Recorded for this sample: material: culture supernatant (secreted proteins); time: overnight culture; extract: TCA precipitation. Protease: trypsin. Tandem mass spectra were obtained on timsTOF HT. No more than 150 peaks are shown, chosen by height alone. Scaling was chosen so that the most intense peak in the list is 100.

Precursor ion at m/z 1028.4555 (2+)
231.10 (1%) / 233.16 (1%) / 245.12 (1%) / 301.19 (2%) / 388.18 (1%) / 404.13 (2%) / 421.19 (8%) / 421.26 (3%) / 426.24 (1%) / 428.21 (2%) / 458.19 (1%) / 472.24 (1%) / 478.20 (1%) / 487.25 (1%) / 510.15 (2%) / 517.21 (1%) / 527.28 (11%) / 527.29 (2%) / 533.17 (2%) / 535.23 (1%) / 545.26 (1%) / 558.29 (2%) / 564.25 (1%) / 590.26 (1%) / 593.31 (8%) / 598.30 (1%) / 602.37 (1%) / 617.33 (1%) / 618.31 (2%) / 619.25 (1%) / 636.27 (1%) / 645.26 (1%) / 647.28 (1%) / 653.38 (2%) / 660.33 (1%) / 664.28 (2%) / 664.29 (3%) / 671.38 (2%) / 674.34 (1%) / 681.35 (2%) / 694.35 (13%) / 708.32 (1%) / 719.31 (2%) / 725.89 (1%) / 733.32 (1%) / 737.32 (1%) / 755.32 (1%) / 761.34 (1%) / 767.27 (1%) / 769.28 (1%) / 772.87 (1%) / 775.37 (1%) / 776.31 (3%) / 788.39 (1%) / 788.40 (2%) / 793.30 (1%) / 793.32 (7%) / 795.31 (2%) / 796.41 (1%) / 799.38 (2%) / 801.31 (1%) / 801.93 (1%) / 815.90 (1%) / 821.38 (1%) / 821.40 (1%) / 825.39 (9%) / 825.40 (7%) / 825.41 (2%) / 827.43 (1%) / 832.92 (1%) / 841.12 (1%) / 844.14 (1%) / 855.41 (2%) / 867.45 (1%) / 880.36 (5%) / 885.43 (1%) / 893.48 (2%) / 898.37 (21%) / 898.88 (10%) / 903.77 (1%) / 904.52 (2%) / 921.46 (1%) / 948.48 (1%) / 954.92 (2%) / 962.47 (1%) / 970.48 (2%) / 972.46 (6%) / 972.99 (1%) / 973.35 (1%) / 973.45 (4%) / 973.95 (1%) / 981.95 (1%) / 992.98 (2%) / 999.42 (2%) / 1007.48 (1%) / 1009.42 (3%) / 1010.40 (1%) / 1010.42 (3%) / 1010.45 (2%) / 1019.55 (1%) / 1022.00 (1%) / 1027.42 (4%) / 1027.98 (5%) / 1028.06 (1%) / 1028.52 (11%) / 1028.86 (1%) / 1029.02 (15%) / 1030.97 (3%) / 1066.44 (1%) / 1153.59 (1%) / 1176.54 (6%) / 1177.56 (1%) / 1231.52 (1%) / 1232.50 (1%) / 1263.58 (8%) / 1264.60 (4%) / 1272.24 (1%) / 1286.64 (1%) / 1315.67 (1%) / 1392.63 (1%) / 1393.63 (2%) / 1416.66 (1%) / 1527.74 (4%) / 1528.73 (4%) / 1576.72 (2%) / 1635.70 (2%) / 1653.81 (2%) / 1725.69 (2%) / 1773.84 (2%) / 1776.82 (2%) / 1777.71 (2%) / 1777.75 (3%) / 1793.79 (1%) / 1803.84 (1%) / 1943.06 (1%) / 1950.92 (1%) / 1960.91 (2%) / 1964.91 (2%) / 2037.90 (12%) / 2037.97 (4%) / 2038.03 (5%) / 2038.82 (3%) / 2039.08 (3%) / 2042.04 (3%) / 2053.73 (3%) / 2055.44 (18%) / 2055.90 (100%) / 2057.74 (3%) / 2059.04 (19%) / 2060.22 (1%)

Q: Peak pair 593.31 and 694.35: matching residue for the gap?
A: Here the gap is 101.04, a match for threonine (T) with its residue mass of 101.05.

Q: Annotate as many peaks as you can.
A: y3 +FVR 421.26, y5 +GD 593.31, y6 +T 694.35, y7 +M 825.39, y8 +F 972.46, y10 +FG 1176.54, y11 +S 1263.58, y12 +E 1392.63, y13++ +E 761.34, y15 +GG 1635.70, y16++ +C[Carbamidomethyl] 898.37, y17++ +I 954.92, b3 +FIC[Carbamidomethyl] 421.19, b4 +G 478.20, b5 +G 535.23, b6 +E 664.28, b7 +E 793.32, b8 +S 880.36, b11 +FGF 1231.52, y16-H2O 1777.71, b9-H2O 1009.42, b10-H2O 1066.44, a2 233.16, precursor 2055.90, int. C[Carbamidomethyl]GGE 404.13, y16++ isotope 898.88, b9-H2O isotope 1010.42, y12 isotope 1393.63

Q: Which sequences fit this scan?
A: FIC[Carbamidomethyl]GGEESFGFMTGDFVR
ID confidence: 99%
Competing matches: n/a

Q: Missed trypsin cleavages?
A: No site was missed.